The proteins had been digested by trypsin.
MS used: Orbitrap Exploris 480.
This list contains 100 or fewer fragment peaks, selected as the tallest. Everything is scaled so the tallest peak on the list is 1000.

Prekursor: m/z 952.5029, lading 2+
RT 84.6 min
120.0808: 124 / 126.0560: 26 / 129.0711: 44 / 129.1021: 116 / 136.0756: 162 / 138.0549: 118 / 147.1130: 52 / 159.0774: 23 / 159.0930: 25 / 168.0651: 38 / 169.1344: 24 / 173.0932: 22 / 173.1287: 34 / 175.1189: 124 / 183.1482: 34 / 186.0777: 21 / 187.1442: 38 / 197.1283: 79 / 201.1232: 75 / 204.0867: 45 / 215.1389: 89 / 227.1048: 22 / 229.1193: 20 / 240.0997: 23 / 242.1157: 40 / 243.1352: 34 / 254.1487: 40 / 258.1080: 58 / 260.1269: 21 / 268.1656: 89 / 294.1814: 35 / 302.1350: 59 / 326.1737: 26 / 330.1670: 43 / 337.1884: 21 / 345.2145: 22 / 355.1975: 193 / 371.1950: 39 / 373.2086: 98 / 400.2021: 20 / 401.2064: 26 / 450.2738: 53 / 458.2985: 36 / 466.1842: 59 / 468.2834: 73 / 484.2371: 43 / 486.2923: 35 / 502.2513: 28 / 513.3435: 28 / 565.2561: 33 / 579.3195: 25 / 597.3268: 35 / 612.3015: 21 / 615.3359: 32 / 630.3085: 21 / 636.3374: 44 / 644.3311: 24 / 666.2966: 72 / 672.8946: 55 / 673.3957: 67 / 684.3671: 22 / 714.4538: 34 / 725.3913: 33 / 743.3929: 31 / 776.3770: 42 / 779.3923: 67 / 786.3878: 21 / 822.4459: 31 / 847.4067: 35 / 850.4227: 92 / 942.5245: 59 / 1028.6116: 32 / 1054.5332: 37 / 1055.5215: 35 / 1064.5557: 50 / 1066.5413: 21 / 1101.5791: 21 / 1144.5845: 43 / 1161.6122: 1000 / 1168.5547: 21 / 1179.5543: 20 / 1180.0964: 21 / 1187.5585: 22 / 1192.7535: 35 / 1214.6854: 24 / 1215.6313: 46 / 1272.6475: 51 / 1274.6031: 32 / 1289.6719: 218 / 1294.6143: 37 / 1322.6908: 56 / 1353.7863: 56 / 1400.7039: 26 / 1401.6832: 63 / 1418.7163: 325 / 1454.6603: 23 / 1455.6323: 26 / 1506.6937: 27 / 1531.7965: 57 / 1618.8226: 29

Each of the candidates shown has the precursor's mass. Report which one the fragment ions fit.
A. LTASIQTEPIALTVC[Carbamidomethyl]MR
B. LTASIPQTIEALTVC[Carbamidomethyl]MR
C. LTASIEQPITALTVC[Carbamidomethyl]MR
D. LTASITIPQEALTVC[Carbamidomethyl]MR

C: LTASIEQPITALTVC[Carbamidomethyl]MR. How many b and y ions match? 12 for A, 12 for B, 17 for C and 12 for D.

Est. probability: 99%
Peak identities: {"159.08": "internal AS", "173.09": "internal TA", "173.13": "internal SI-CO", "175.12": "y1", "187.14": "a2", "197.13": "b2-H2O", "201.12": "internal SI", "215.14": "b2", "240.10": "internal EQ-H2O", "243.14": "internal IE", "258.11": "internal EQ", "268.17": "b3-H2O", "330.17": "internal SIE", "345.21": "a4", "355.20": "b4-H2O", "371.20": "internal IEQ", "373.21": "b4", "458.30": "a5", "466.18": "y3", "468.28": "b5-H2O", "486.29": "b5", "565.26": "y4", "597.33": "b6-H2O", "615.34": "b6", "636.34": "y11-H2O 2+", "666.30": "y5", "725.39": "b7-H2O", "743.39": "b7", "779.39": "y6", "822.45": "b8-H2O", "850.42": "y7", "1064.56": "y9", "1144.58": "y10-NH3", "1161.61": "y10", "1272.65": "y11-NH3", "1289.67": "y11", "1400.70": "y12-H2O", "1401.68": "y12-NH3", "1418.72": "y12", "1531.80": "y13", "1618.82": "y14"}